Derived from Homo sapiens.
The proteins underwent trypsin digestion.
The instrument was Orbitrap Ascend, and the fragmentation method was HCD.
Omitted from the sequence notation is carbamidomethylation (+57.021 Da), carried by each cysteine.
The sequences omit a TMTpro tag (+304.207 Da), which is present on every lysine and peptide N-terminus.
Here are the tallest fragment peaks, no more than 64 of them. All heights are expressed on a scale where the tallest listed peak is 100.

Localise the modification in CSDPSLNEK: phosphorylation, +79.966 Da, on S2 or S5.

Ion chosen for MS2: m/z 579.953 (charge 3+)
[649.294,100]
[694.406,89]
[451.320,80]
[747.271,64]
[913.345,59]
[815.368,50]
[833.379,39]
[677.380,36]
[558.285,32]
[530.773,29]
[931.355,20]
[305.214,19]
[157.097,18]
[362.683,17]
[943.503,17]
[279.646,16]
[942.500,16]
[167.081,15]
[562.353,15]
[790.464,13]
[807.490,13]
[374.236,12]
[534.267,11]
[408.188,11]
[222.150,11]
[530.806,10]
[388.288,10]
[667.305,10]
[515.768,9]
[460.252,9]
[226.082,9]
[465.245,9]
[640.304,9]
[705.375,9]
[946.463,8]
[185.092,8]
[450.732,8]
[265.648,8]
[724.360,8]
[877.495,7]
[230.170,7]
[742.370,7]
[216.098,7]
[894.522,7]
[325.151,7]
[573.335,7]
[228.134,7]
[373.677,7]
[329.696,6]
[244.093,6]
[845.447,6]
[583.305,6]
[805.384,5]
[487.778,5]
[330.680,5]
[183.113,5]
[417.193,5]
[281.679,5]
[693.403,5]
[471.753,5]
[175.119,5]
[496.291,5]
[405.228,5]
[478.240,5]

The site turns out to be S2: CS(ph)DPSLNEK. Looking at y6^2 at 496.291, b3 at 747.271 and y5 at 894.522, the match is with S2, not with S5.

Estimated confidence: almost certain
Peak identities:
b3-H3PO4	649.294
y3	694.406
y1	451.320
b3	747.271
b5-H2O	913.345
b5-H3PO4	833.379
y3-NH3	677.380
b5	931.355
whole tag	305.214
internal PS-CO	157.097
internal PS-H2O	167.081
y2-H2O	562.353
y4-NH3	790.464
y4	807.490
b2-H3PO4	534.267
internal NE-H2O	226.082
b1	465.245
b6-H3PO4	946.463
internal PS	185.092
y5-NH3	877.495
internal NE-CO	216.098
y5	894.522
internal LN	228.134
internal NE	244.093
y6-NH3^2	487.778
y2-H2O^2	281.679
y6^2	496.291